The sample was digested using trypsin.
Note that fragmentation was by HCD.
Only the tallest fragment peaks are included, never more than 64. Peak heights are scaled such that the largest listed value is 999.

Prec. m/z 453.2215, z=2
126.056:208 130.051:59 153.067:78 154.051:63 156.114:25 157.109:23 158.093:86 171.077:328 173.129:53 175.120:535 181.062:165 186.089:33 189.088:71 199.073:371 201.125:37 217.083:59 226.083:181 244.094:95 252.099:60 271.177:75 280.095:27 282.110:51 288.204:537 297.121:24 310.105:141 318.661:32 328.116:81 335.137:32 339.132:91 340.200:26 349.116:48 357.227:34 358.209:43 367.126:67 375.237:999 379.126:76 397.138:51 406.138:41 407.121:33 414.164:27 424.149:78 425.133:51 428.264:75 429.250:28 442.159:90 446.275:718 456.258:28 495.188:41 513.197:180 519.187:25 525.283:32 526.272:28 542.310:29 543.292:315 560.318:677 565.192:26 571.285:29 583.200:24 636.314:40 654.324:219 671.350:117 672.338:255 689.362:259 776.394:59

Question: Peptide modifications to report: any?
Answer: Nope.

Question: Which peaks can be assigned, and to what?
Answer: 175.120 y1 +R | 288.204 y2 +L | 375.237 y3 +S | 446.275 y4 +A | 560.318 y5 +N | 689.362 y6 +E | 776.394 y7 +S | 217.083 b2 +ES | 157.109 y1-H2O | 158.093 y1-NH3 | 271.177 y2-NH3 | 357.227 y3-H2O | 358.209 y3-NH3 | 428.264 y4-H2O | 429.250 y4-NH3 | 542.310 y5-H2O | 543.292 y5-NH3 | 671.350 y6-H2O | 672.338 y6-NH3 | 199.073 b2-H2O | 328.116 b3-H2O | 442.159 b4-H2O | 513.197 b5-H2O | 189.088 a2 | 173.129 int(SL-CO) | 186.089 int(NA) | 201.125 int(SL) | 226.083 int(EN-H2O) | 244.094 int(EN)

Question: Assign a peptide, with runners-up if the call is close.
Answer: ESENASLR
Reliability: confident, 99%
Other possibilities: none

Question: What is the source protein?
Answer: Leucine-rich repeat-containing protein 45 (LRRC45, Q96CN5), residues 619 to 626.

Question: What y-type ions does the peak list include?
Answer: y1, y2, y3, y4, y5, y6 and y7.

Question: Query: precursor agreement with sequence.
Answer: The calculated m/z comes out at 453.2198, for an error of +3.8 ppm.

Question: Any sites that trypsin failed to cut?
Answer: None were missed.